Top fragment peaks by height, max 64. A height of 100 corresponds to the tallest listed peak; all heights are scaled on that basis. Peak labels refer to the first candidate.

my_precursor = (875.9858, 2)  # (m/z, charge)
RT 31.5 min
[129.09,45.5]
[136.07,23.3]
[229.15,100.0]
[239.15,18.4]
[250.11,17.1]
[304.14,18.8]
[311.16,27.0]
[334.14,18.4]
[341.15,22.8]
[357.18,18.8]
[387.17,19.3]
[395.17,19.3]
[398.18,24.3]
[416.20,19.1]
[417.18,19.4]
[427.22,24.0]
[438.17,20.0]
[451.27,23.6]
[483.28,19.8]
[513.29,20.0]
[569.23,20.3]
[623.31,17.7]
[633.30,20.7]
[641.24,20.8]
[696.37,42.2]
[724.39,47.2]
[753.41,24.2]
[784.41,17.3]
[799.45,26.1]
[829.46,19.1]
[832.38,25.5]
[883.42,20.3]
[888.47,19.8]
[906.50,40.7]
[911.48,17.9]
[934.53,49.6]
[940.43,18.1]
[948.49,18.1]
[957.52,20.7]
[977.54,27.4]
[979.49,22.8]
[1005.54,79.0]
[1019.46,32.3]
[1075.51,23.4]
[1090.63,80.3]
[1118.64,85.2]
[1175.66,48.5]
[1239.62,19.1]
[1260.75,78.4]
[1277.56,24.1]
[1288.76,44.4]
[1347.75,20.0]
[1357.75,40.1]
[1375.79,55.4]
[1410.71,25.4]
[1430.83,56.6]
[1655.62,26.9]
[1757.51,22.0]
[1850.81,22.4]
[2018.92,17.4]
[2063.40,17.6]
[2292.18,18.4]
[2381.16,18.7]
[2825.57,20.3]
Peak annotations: 229.15 -> y2 +PI, 341.15 -> b3 +NPE, 724.39 -> b6 +RNL, 934.53 -> b8 +PL, 1005.54 -> b9 +A, 1118.64 -> b10 +I, 1175.66 -> b11 +G, 1288.76 -> b12 +I, 1375.79 -> b13 +S, 799.45 -> y8-18, 1357.75 -> b13-18, 753.41 -> b14-17^2, 1260.75 -> a12, 513.29 -> internal ERNL
Call: NPERNLPLAIGISM[Oxidation]PI
Probability: 99%
Molecular formula: C77H131N21O23S
Calculated mass: 1749.9447 Da
Precursor mass error: +7.0 ppm
Protein match: Y+L amino acid transporter 2 (SLC7A6, Q92536)
Residues: 262-277
Taxon: Homo sapiens
Neutral mass: 1749.957 Da
Stretches of unproven order: N1-E3, R4-L6, P7-L8, P15-I16

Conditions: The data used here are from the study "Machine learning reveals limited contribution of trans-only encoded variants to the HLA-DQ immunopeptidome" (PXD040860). Sample origin: Homo sapiens. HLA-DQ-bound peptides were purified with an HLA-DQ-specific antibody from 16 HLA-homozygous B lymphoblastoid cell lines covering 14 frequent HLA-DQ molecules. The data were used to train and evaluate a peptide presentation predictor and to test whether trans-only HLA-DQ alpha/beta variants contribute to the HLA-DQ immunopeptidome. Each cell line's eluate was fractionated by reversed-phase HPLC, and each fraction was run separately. Experimental condition: run type: fraction series; strain: IHW09013; material: HLA-homozygous B lymphoblastoid cells; medium: RPMI with 15% fetal bovine serum and sodium pyruvate; extract: HLA-DQ-bound peptides (SPVL3 antibody affinity eluate); fraction: RP-HPLC fraction 26. Note that the peptides were measured with no protease digestion. What were the spectra measured on? TripleTOF 5600.